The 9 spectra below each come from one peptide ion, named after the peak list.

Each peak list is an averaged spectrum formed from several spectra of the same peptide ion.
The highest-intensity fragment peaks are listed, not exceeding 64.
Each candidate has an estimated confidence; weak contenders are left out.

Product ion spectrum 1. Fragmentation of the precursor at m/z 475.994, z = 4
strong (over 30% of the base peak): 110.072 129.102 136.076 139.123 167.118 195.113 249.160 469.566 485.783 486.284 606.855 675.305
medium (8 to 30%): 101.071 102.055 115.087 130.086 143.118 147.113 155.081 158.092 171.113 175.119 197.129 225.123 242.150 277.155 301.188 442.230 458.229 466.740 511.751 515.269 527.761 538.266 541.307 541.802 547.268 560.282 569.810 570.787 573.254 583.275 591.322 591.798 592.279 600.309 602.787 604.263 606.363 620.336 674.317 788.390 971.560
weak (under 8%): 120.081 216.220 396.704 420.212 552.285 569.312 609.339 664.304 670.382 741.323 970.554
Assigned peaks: 101.071 = imm. Q; 102.055 = imm. E; 110.072 = imm. H; 143.118 = a2; 158.092 = y1-17; 171.113 = b2; 175.119 = y1; 396.704 = y6^2; 511.751 = y8^2; 515.269 = y9-64^2; 538.266 = y9-18^2; 547.268 = y9^2; 591.322 = b6-18; 600.309 = y5-64; 602.787 = y10-17^2; 609.339 = b6; 664.304 = y5; 788.390 = y14-18^2
Top hit: GIHTLSAQATEKM[+15.9949]ENVR, strong
Modified residues: oxidation on M13 | Elemental formula: C78H133N25O28S | Calculated monoisotopic mass: 1899.9473 Da | Backbone bonds with an ion: 7 of 16 | Taxon: Escherichia coli

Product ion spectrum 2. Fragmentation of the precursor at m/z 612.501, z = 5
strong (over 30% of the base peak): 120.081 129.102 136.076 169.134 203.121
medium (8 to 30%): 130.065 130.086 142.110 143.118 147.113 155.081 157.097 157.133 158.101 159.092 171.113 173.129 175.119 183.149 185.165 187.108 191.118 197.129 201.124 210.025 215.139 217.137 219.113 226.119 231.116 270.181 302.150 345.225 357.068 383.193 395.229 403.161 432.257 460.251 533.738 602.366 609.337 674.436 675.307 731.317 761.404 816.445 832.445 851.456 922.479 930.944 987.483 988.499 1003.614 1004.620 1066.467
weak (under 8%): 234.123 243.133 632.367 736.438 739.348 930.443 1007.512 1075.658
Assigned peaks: 120.081 = imm. F; 129.102 = a2; 157.097 = b2; 159.092 = imm. W; 175.119 = y1; 270.181 = b3; 302.150 = int(FPG); 383.193 = int(PGLD); 533.738 = y8^2; 675.307 = y10^2; 739.348 = y11^2; 930.443 = y15^2; 930.944 = y15^2 isotope; 988.499 = b18-17^2; 1066.467 = y8
Top hit: GVLMVPGHNFFPGLDKPWPHTHQC[+57.0215]MR, strong
Modified residues: carbamidomethylation on C24 | Elemental formula: C139H204N40O33S3 | Calculated monoisotopic mass: 3057.4677 Da | Backbone bonds with an ion: 7 of 25 | Taxon: Escherichia coli

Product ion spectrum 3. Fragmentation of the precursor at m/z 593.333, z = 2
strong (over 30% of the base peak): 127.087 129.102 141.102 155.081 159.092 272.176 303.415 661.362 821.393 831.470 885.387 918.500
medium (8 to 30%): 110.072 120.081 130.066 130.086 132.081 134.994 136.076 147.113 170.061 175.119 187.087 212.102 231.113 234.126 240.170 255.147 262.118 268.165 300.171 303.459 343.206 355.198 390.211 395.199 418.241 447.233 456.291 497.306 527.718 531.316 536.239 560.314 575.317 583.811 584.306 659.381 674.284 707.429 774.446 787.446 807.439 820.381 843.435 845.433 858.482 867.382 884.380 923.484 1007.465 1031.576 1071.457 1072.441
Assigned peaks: 127.087 = a2; 155.081 = b2; 175.119 = y1; 240.170 = a3; 268.165 = b3; 355.198 = b4; 390.211 = y4; 447.233 = y5; 560.314 = y6; 661.362 = y7; 774.446 = y8; 831.470 = y9; 918.500 = y10; 1031.576 = y11
Top hit: GPLSGLTLGTGGR, very strong
Modified residues: none | Elemental formula: C50H88N16O17 | Calculated monoisotopic mass: 1184.6513 Da | Backbone bonds with an ion: 9 of 12 | Taxon: Escherichia coli

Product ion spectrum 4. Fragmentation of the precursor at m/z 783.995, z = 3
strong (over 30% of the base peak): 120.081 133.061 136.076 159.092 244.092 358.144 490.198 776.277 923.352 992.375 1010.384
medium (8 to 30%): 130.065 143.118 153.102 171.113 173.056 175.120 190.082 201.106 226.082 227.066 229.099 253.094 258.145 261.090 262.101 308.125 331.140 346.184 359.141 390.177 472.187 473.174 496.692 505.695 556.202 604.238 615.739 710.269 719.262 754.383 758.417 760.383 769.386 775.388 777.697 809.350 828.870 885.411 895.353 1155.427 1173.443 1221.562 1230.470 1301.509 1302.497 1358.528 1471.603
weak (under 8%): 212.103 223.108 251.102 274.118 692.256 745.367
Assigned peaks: 120.081 = imm. F; 133.061 = y1; 136.076 = imm. Y; 143.118 = int(GL-28); 171.113 = int(GL); 201.106 = int(PM-28); 212.103 = int(NP); 223.108 = int(SY-28); 229.099 = int(PM); 244.092 = y2-18; 251.102 = int(SY); 253.094 = b2; 261.090 = int(ME); 262.101 = y2; 308.125 = int(SYG); 358.144 = int(PME); 359.141 = int(PME) isotope; 390.177 = int(QFN); 472.187 = y4-18; 473.174 = y4-17; 490.198 = y4; 496.692 = b9-18^2; 505.695 = b9^2; 556.202 = b5; 604.238 = y5; 615.739 = b11^2; 719.262 = b6; 776.277 = b7; 895.353 = a8; 923.352 = b8; 992.375 = b9-18; 1010.384 = b9; 1155.427 = b10-18; 1173.443 = b10; 1230.470 = b11; 1301.509 = b12; 1302.497 = b12 isotope; 1358.528 = b13; 1471.603 = b14
Top hit: HDTSDYGFSYGAGLQFNPMEN, very strong
Modified residues: none | Elemental formula: C103H140N26O36S | Calculated monoisotopic mass: 2348.9644 Da | Backbone bonds with an ion: 15 of 20 | Taxon: Escherichia coli

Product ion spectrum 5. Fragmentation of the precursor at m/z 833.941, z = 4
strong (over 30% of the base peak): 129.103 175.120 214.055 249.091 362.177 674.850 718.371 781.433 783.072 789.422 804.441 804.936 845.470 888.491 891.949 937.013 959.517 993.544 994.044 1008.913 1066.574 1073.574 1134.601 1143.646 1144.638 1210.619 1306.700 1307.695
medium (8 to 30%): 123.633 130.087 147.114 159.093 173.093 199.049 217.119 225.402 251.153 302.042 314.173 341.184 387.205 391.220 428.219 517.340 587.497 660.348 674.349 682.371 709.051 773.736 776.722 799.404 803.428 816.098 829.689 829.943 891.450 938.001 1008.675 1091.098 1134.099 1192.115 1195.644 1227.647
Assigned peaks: 175.120 = y1; 391.220 = b8^2; 674.349 = b14^2; 674.850 = b14^2 isotope; 682.371 = b7; 781.433 = b8; 789.422 = y7; 829.689 = p-17^4; 829.943 = p-17^4 isotope; 888.491 = y8; 937.013 = y17^2; 993.544 = y18^2; 994.044 = y18^2 isotope; 1066.574 = b11; 1134.099 = y21^2; 1134.601 = y21^2 isotope; 1210.619 = b13
Top hit: GNARPSVVVADSGHLTQLRDGSQVVTLNQGTR, strong
Modified residues: none | Elemental formula: C138H234N48O48 | Calculated monoisotopic mass: 3331.7345 Da | Backbone bonds with an ion: 9 of 31 | Taxon: Escherichia coli

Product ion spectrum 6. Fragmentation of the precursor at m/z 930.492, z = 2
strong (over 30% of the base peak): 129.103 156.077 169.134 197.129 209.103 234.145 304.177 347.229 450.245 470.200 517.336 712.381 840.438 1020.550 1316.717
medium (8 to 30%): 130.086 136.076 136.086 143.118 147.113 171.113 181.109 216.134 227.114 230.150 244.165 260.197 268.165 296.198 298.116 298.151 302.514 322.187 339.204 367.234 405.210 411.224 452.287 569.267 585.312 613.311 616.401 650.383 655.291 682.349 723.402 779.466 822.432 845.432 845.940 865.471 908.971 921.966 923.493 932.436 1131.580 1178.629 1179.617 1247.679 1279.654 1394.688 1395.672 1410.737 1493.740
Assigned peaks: 136.076 = imm. Y; 143.118 = int(GL-28); 156.077 = y1; 171.113 = int(GL); 181.109 = a2; 209.103 = b2; 227.114 = y2; 268.165 = int(PGL); 298.151 = y3; 304.177 = b3-18; 322.187 = b3; 339.204 = int(PGLA); 405.210 = int(LQY); 450.245 = b4; 452.287 = int(PGLAL); 470.200 = y5; 569.267 = y6; 585.312 = a5; 613.311 = b5; 682.349 = y7; 712.381 = b6; 822.432 = b7-18; 840.438 = b7; 921.966 = p-17^2; 923.493 = y10; 1020.550 = y11; 1131.580 = y12-17; 1178.629 = b11; 1179.617 = b11 isotope; 1247.679 = y13; 1410.737 = y14
Top hit: HALQYVQPGLALVGDAAH, very strong
Modified residues: none | Elemental formula: C84H130N24O24 | Calculated monoisotopic mass: 1858.9690 Da | Backbone bonds with an ion: 13 of 17 | Taxon: Escherichia coli

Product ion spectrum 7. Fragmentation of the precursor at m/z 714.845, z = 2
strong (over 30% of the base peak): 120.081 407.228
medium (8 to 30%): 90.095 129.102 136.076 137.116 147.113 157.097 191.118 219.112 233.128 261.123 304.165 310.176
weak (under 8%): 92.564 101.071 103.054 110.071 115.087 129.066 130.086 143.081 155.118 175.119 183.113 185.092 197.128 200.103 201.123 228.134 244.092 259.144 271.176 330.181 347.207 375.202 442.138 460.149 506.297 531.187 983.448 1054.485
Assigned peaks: 101.071 = int(AG-28); 115.087 = int(AA-28); 120.081 = imm. F; 129.066 = int(AG); 129.102 = a2; 130.086 = y1-17; 136.076 = imm. Y; 143.081 = int(AA); 147.113 = y1; 157.097 = b2; 183.113 = int(TV-18); 191.118 = int(FA-28); 197.128 = int(VP); 200.103 = int(AAG); 201.123 = int(TV); 219.112 = int(FA); 233.128 = int(PY-28); 244.092 = int(AGD); 261.123 = int(PY); 304.165 = b3; 310.176 = y2; 347.207 = a4; 375.202 = b4; 407.228 = y3; 506.297 = y4; 983.448 = y9; 1054.485 = y10
Top hit: GVFAAGDCTTVPYK, very strong
Modified residues: none | Elemental formula: C64H97N15O20S | Calculated monoisotopic mass: 1427.6755 Da | Backbone bonds with an ion: 8 of 13 | Taxon: Escherichia coli

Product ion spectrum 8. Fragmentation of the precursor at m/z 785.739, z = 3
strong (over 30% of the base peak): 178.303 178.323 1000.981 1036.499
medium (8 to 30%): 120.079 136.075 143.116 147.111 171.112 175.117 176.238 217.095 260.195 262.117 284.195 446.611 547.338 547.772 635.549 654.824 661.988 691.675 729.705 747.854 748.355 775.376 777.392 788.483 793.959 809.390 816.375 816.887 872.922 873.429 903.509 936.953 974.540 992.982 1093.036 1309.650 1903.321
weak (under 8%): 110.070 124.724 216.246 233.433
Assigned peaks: 110.070 = imm. H; 120.079 = imm. F; 143.116 = a2; 171.112 = b2; 175.117 = y1; 284.195 = b3; 547.772 = y9^2; 654.824 = y11^2; 747.854 = y12^2; 748.355 = y12^2 isotope; 809.390 = y7; 816.375 = y13^2; 816.887 = y13^2 isotope; 872.922 = y14^2; 873.429 = y14^2 isotope; 936.953 = y15^2; 1000.981 = y16^2; 1036.499 = y17^2; 1093.036 = y18^2
Top hit: GLIAQQLHWVDREPFTGTMR, very strong
Modified residues: none | Elemental formula: C105H163N31O29S | Calculated monoisotopic mass: 2354.1954 Da | Backbone bonds with an ion: 11 of 19 | Taxon: Escherichia coli

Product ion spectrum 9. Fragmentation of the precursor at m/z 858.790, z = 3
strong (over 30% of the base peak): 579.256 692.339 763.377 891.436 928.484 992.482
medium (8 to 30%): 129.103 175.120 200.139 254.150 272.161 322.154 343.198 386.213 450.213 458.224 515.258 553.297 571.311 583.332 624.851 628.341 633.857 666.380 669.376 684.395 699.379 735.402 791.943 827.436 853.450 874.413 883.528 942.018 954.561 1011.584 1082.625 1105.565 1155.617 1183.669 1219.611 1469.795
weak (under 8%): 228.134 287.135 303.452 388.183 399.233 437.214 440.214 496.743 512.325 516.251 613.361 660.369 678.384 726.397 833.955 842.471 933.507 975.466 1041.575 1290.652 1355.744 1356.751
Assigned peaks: 175.120 = y1; 200.139 = int(KA); 228.134 = int(NI); 254.150 = b3-18; 272.161 = b3; 287.135 = int(TAN); 322.154 = y2; 343.198 = b4; 386.213 = y3-64; 388.183 = int(TTAN); 437.214 = y7-18^2; 440.214 = b5-18; 450.213 = y3; 458.224 = b5; 496.743 = y8^2; 515.258 = y4-64; 571.311 = b6; 579.256 = y4; 583.332 = b13-18^2; 628.341 = y5-64; 633.857 = b14-18^2; 666.380 = b7-18; 669.376 = b15-18^2; 678.384 = b15^2; 684.395 = b7; 692.339 = y5; 699.379 = y6-64; 726.397 = b16-18^2; 735.402 = b16^2; 763.377 = y6; 791.943 = b17^2; 827.436 = y7-64; 833.955 = b18-17^2; 842.471 = b18^2; 874.413 = y7-17; 883.528 = b9; 891.436 = y7; 928.484 = y8-64; 933.507 = b20-17^2; 942.018 = b20^2; 954.561 = b10; 975.466 = y8-17; 992.482 = y8; 1011.584 = b11; 1041.575 = y9-64; 1082.625 = b12; 1105.565 = y9; 1155.617 = y10-64; 1183.669 = b13; 1219.611 = y10; 1290.652 = y11; 1355.744 = b15; 1356.751 = b15 isotope; 1469.795 = b16
Top hit: GTLADILKAAGATTANITQAIEQM[+15.9949]R, very strong
Modified residues: oxidation on M24 | Elemental formula: C108H188N32O38S | Calculated monoisotopic mass: 2573.3483 Da | Backbone bonds with an ion: 21 of 24 | Taxon: Escherichia coli

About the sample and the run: Organism(s): Escherichia coli. Fragmented by HCD.